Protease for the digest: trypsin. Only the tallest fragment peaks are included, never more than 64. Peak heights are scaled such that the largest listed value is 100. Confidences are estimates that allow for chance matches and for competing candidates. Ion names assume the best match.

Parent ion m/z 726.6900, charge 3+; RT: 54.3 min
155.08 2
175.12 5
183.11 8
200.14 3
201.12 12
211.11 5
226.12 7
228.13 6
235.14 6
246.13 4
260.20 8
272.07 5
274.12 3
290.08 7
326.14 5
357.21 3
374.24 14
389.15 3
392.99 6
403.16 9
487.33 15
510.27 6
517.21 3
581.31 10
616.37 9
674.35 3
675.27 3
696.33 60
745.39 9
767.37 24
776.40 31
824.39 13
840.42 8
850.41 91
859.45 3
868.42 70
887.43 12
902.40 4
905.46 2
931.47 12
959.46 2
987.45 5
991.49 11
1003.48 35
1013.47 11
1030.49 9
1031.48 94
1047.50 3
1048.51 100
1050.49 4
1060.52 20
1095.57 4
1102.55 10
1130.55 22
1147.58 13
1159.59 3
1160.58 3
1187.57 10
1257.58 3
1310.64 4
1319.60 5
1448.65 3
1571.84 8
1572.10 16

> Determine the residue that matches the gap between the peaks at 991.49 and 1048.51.
For a gap of 57.02, the match is glycine (G), with residue mass 57.02.

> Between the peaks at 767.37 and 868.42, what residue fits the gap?
The difference is 101.05, which corresponds to threonine (T), residue mass 101.05.

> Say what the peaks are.
260.20 -> y2 +LK, 374.24 -> y3 +N, 487.33 -> y4 +L, 616.37 -> y5 +E, 776.40 -> y6 +C(+57.02), 991.49 -> y8 +SQ, 1048.51 -> y9 +G, 1147.58 -> y10 +V, 1310.64 -> y11 +Y, 510.27 -> b4, 581.31 -> b5 +A, 696.33 -> b6 +D, 767.37 -> b7 +A, 868.42 -> b8 +T, 1031.48 -> b9 +Y, 1130.55 -> b10 +V, 1187.57 -> b11 +G, 357.21 -> y3-NH3, 887.43 -> y7-NH3, 1030.49 -> y9-H2O, 850.41 -> b8-H2O, 1013.47 -> b9-H2O, 1257.58 -> b12-NH3, 840.42 -> a8, 1003.48 -> a9, 1102.55 -> a10, 200.14 -> internal-LN-CO, 228.13 -> internal-LN, 272.07 -> internal-C(+57.02)E-H2O, 290.08 -> internal-C(+57.02)E, 403.16 -> internal-C(+57.02)EL, 517.21 -> internal-C(+57.02)ELN

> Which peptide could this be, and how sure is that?
(-17.03)-QRELADATYVGSQC(+57.02)ELNLK (99%)

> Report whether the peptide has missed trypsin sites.
Cleavage did not occur after R2; the total is 1.